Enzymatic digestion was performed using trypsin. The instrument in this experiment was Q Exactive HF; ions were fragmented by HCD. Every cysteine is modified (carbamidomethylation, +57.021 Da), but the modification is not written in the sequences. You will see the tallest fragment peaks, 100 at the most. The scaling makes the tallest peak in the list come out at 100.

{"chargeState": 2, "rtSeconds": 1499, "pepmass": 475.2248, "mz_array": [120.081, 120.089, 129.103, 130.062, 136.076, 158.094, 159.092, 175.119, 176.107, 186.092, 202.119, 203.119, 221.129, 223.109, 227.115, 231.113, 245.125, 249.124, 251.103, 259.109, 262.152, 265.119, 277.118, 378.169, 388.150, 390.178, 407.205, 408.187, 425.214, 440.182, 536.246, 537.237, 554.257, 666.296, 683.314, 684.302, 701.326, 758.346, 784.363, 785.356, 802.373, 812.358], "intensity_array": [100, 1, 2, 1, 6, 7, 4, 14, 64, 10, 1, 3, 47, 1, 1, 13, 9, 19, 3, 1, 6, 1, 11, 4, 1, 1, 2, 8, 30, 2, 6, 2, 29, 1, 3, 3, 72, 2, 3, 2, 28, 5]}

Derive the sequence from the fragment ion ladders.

The precursor has m/z 475.2248 and charge 2+, which gives a neutral mass of 948.435 Da.

y ladder, starting at 19.018 for water plus a proton, read from the C-terminus:
y1 175.119: +156.101 = R
y2 262.152: +87.033 = S
y3 425.214: +163.062 = Y
y4 554.257: +129.043 = E
y5 701.326: +147.069 = F
y6 802.373: +101.047 = T
Going from the last y ion to the whole peptide (MH+): 147.07 = F

The matching peptide is FTFEYSR; 948.434 Da is its calculated mass.

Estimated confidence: secure
Assigned peaks: 175.119 = y_1 +R, 262.152 = y_2 +S, 425.214 = y_3 +Y, 554.257 = y_4 +E, 701.326 = y_5 +F, 802.373 = y_6 +T, 249.124 = b_2 +FT, 158.094 = y_1-NH3, 245.125 = y_2-NH3, 407.205 = y_3-H2O, 408.187 = y_3-NH3, 536.246 = y_4-H2O, 683.314 = y_5-H2O, 684.302 = y_5-NH3, 784.363 = y_6-H2O, 231.113 = b_2-H2O, 221.129 = a_2, 223.109 = internal YS-CO, 251.103 = internal YS, 259.109 = internal FE-H2O, 277.118 = internal FE, 378.169 = internal TFE, 440.182 = internal FEY, 120.081 = imm. F, 136.076 = imm. Y